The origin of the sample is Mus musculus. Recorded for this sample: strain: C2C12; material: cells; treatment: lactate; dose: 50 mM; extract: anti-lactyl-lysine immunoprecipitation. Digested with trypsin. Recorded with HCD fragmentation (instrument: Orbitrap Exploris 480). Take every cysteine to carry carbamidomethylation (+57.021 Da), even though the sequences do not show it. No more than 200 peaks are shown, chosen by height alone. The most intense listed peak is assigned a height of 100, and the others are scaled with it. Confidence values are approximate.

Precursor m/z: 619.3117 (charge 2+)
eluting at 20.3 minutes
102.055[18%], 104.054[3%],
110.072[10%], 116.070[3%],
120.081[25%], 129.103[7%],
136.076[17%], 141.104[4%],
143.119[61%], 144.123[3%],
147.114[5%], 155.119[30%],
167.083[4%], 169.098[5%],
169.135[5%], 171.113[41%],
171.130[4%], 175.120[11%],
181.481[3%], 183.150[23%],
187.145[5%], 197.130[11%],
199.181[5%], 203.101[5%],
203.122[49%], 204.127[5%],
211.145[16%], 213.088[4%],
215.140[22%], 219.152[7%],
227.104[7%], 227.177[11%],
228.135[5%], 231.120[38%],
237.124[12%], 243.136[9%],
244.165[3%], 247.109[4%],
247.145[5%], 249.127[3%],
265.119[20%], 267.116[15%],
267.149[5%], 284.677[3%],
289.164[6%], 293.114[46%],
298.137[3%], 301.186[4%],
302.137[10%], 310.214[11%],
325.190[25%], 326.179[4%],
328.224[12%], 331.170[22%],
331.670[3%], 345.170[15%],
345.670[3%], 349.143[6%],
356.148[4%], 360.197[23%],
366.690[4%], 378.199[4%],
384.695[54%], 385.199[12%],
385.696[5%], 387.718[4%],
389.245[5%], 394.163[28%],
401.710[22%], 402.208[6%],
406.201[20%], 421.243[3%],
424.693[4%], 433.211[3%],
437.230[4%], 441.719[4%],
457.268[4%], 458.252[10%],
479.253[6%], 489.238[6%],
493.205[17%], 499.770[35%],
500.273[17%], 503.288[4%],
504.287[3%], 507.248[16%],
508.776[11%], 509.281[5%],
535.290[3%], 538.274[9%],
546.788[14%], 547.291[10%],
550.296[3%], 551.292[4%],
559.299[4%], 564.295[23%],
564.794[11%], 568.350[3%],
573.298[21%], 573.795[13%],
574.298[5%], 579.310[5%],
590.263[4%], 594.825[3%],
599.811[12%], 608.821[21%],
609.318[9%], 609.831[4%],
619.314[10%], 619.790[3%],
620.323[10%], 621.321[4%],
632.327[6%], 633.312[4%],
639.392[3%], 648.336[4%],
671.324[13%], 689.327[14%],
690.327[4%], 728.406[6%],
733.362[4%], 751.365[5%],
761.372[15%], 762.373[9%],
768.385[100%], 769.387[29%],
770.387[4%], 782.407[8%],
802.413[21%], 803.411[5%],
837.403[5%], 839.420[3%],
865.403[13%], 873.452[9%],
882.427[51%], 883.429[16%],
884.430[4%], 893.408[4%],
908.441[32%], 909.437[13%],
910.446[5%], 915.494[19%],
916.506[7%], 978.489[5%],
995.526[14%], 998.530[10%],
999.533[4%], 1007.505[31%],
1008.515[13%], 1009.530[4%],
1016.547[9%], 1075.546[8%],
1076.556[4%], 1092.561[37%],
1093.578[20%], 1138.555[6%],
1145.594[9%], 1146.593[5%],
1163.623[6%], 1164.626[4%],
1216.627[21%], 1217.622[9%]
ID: VMVFEENLEK, fairly confident
Modifications: none
Theoretical neutral mass: 1236.6060 Da
Precursor mass error: +2.3 ppm
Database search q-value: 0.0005
Observed mass: 1236.609 Da
Peak annotations:
| m/z | ion |
|---|---|
| 102.055 | immonium E |
| 104.054 | immonium M |
| 120.081 | immonium F |
| 129.103 | y1-H2O |
| 147.114 | y1 |
| 203.122 | a2 |
| 204.127 | a2 13C |
| 231.120 | b2 |
| 389.245 | y3 |
| 503.288 | y4 |
| 619.314 | prec^2+ |
| 632.327 | y5 |
| 761.372 | y6 |
| 762.373 | y6 13C |
| 908.441 | y7 |
| 909.437 | y7 13C |
| 910.446 | y7 13C2 |
| 1007.505 | y8 |
| 1008.515 | y8 13C |
| 1138.555 | y9 |